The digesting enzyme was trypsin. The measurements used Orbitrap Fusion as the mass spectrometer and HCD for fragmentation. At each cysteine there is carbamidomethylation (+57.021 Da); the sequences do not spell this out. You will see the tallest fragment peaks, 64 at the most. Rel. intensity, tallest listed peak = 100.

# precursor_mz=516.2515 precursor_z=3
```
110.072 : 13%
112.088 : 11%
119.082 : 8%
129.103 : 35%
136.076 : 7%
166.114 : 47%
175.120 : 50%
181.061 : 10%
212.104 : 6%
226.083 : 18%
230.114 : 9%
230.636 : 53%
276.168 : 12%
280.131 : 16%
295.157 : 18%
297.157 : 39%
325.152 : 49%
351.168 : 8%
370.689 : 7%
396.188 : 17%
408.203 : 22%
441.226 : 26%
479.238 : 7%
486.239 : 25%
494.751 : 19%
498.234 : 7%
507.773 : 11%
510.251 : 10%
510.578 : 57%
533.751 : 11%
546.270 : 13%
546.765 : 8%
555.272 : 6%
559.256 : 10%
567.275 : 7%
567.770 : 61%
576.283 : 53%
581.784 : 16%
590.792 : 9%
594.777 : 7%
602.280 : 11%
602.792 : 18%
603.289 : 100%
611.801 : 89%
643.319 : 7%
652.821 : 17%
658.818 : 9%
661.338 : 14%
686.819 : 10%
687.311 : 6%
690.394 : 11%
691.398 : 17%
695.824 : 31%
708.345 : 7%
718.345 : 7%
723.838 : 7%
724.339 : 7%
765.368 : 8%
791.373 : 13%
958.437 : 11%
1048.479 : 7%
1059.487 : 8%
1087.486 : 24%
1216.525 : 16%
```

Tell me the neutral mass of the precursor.
1545.733 Da, the result of (m/z minus 1.00728) times 3.

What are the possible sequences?
[-17.0265]-QNVAYNREEERR, probability 0.99

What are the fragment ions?
y1+: 175.120
y2++: 166.114
y3++: 230.636
y4++: 295.157
y5+: 718.345
y7++: 494.751
y8++: 576.283
y9++: 611.801
y9+++: 408.203
y10++: 661.338
y10+++: 441.226
y11+++: 479.238
b2+: 226.083
b3+: 325.152
b4+: 396.188
b5+: 559.256
b8+: 958.437
b9+: 1087.486
b10+: 1216.525
b11++: 686.819
y5-NH3++: 351.168
y7-NH3++: 486.239
y8-H2O++: 567.275
y8-NH3++: 567.770
y9-H2O++: 602.792
y9-NH3++: 603.289
y10-NH3++: 652.821
a3+: 297.157
a9+: 1059.487
p-H2O+++: 510.251
p-NH3+++: 510.578
immonium R-NH3: 112.088
immonium Y: 136.076